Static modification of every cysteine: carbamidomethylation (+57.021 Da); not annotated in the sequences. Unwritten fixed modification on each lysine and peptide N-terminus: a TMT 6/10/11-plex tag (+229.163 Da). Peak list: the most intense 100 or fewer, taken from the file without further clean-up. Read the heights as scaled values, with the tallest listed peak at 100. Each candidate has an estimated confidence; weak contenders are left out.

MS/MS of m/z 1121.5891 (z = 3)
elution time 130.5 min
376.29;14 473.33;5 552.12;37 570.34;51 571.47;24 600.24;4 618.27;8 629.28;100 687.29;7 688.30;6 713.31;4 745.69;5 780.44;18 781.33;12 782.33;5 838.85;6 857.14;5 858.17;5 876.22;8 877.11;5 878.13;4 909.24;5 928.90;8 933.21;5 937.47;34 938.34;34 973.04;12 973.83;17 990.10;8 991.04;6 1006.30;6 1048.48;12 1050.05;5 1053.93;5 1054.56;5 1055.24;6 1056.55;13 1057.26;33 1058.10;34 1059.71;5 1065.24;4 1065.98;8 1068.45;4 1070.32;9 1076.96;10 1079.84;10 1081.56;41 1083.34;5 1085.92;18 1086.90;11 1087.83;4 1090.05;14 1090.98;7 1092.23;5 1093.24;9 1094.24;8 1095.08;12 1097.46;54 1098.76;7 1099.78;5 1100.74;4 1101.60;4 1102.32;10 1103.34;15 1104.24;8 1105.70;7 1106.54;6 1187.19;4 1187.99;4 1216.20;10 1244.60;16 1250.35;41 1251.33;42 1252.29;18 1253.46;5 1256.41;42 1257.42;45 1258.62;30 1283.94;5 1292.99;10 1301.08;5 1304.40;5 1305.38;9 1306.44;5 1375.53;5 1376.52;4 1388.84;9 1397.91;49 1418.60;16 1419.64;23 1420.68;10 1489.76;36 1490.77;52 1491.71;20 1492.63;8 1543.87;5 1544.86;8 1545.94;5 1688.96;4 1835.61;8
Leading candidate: GPQSNYGGPYPAAPTFGSQPGPPQPLPPK (99%)
Mods: only the fixed ones
Formula: C150[13C]8H234N36[15N]2O43
Monoisotopic mass: 3361.7501 Da
Share of listed intensity explained: 39%
Cleavages seen: 13 of 28
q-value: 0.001
Protein: Protein transport protein Sec24C (SEC24C, P53992)
Location: 291-319
Annotation: 376.29 = y1, 473.33 = y2, 552.12 = y8^2 or y3-H2O, 570.34 = y3, 571.47 = y3 13C, 629.28 = y10^2, 713.31 = b5, 780.44 = y5, 876.22 = b6, 877.11 = b6 13C, 928.90 = y16-NH3^2 or y16-H2O^2, 933.21 = b7, 937.47 = y16^2, 973.04 = y17^2, 990.10 = b18^2, 1048.48 = y19-NH3^2 or y19-H2O^2, 1053.93 = b19^2, 1057.26 = y19^2, 1070.32 = b9-NH3, 1102.32 = b20^2 or y8, 1187.19 = y21^2, 1244.60 = y23^2, 1250.35 = b10, 1256.41 = y10, 1418.60 = b12, 1489.76 = b13

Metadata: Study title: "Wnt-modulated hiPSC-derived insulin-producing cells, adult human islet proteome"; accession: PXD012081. The biological source of the sample is Homo sapiens. Experimental condition: run type: fraction series; material: hiPSC-derived pancreatic endocrine cells and adult pancreatic islets (mixed in TMT pool); extract: basic pH reversed-phase peptide fraction. The enzyme used for digestion was trypsin. The instrument in this experiment was Orbitrap Fusion; ions were fragmented by CID. Low-resolution MS/MS; allow 0.5 m/z on fragment masses.